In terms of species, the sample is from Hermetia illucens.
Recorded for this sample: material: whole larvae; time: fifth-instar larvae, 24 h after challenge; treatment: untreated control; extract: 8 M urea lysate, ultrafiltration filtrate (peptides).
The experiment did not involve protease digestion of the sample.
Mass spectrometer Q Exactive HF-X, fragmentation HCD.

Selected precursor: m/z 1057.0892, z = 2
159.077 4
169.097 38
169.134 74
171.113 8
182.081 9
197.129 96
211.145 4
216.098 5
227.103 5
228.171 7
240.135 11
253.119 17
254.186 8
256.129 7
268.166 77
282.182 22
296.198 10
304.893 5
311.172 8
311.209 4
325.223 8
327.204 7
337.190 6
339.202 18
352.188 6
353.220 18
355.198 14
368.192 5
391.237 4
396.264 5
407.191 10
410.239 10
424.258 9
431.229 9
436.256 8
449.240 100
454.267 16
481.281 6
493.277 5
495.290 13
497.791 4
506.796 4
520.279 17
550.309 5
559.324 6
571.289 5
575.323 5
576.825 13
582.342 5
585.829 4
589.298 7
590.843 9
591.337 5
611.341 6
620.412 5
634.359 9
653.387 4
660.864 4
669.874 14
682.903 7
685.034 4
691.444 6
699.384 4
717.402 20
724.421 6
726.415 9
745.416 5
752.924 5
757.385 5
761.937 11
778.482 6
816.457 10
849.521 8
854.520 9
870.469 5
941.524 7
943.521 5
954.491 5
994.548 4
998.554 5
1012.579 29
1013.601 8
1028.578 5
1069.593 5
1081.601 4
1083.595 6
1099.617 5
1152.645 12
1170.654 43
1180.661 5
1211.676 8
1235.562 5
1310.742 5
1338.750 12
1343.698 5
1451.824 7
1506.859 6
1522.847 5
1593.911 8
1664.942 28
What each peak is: 182.081 is y1; 253.119 is y2; 352.188 is y3; 449.240 is y4; 520.279 is y5; 943.521 is y10; 159.077 is b2; 256.129 is b3; 355.198 is b4; 454.267 is b5; 778.482 is b8; 849.521 is b9; 1012.579 is b10; 1099.617 is b11; 550.309 is b11^2; 1170.654 is b12; 585.829 is b12^2; 634.359 is b13^2; 1338.750 is b14; 669.874 is b14^2; 1451.824 is b15; 726.415 is b15^2; 761.937 is b16^2; 1593.911 is b17; 1664.942 is b18; 431.229 is y4-H2O; 1083.595 is y12-H2O; 337.190 is b4-H2O; 436.256 is b5-H2O; 1081.601 is b11-H2O; 1152.645 is b12-H2O; 576.825 is b12-H2O^2; 660.864 is b14-H2O^2; 752.924 is b16-H2O^2; 327.204 is a4; 1310.742 is a14; 169.097 is internal AP; 169.134 is internal PV-CO; 171.113 is internal VA; 197.129 is internal PV; 228.171 is internal VK; 240.135 is internal APA; 268.166 is internal APV; 282.182 is internal PAI; 296.198 is internal PVV; 311.172 is internal AAAP; 325.223 is internal VKP; 339.202 is internal AAPV; 353.220 is internal APAI; 396.264 is internal KPVA; 424.258 is internal PAIAA; 495.290 is internal PAIAAA; 589.298 is internal PVAYSA; 620.412 is internal PVVKPV
Potential peptides:
  SAPVVKPVAYSAPAIAAAPVAY, 99%
Elemental formula: C100H157N23O27; Calculated monoisotopic mass: 2112.1619 Da; Matched intensity: 77%; Cleavages seen: 18 of 21; Precursor neutral mass: 2112.164 Da